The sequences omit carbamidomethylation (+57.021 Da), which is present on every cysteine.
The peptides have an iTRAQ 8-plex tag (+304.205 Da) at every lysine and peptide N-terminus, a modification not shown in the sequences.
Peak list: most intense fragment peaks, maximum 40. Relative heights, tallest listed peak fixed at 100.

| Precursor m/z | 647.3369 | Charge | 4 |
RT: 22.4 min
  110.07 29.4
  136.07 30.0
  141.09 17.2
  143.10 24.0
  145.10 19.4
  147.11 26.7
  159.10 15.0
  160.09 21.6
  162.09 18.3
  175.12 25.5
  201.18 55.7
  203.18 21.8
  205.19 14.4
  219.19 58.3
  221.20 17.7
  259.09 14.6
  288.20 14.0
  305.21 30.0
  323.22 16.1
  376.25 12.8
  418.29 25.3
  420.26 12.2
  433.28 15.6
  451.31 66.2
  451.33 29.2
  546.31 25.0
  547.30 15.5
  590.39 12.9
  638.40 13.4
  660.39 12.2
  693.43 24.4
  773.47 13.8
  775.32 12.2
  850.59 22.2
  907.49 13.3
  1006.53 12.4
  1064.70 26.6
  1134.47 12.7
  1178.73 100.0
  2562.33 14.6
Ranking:
* IKVDNPIVEM[Oxidation]DGDEMTR | tentative
* IKVDNPIVEMDGDEM[Oxidation]TR | speculative
Same sequence; the site is what is uncertain.
Taxon: Arachis hypogaea
Marked peaks, taking the likeliest candidate:
mz,ion
1178.73,b5
1064.70,b4
175.12,y1
418.29,b1
850.59,b2
638.40,b6^2+
1134.47,y10-CH4SO

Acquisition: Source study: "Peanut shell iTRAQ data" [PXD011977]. Biological source: Arachis hypogaea. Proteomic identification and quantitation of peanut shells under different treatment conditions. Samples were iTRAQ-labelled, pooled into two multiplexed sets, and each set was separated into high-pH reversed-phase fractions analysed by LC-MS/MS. Recorded for this sample: run type: fraction series; material: shell; extract: high-pH reversed-phase peptide fraction; itraq channels: mixed treatment conditions. The proteins were cleaved with trypsin. The instrument used was TripleTOF 5600.